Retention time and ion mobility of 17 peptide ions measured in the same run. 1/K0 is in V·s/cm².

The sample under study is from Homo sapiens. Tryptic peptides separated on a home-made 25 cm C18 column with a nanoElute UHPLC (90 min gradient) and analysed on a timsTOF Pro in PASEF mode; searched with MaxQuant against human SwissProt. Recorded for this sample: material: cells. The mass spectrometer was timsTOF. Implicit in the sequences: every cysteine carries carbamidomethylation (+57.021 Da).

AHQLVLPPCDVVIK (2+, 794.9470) RT 47.5 min; 1/K0 = 1.068
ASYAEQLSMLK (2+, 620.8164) RT 45.5 min; 1/K0 = 0.957
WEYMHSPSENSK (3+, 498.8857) RT 19.7 min; 1/K0 = 0.829
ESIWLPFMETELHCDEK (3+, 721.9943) RT 77.5 min; 1/K0 = 0.985
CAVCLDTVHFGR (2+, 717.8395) RT 40.0 min; 1/K0 = 1.007
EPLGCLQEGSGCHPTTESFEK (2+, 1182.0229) RT 32.7 min; 1/K0 = 1.264
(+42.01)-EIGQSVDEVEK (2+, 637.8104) RT 18.8 min; 1/K0 = 0.955
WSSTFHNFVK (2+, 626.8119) RT 34.2 min; 1/K0 = 0.958
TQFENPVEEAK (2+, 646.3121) RT 27.3 min; 1/K0 = 0.952
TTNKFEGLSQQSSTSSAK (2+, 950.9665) RT 13.6 min; 1/K0 = 1.139
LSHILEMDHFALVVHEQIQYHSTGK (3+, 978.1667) RT 57.9 min; 1/K0 = 1.183
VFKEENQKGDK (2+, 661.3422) RT 6.4 min; 1/K0 = 0.968
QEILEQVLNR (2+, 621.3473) RT 50.9 min; 1/K0 = 0.924
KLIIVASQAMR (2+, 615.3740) RT 31.1 min; 1/K0 = 0.961
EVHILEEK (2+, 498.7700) RT 17.0 min; 1/K0 = 0.877
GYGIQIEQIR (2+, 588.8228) RT 43.5 min; 1/K0 = 0.940
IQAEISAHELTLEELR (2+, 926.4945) RT 51.9 min; 1/K0 = 1.154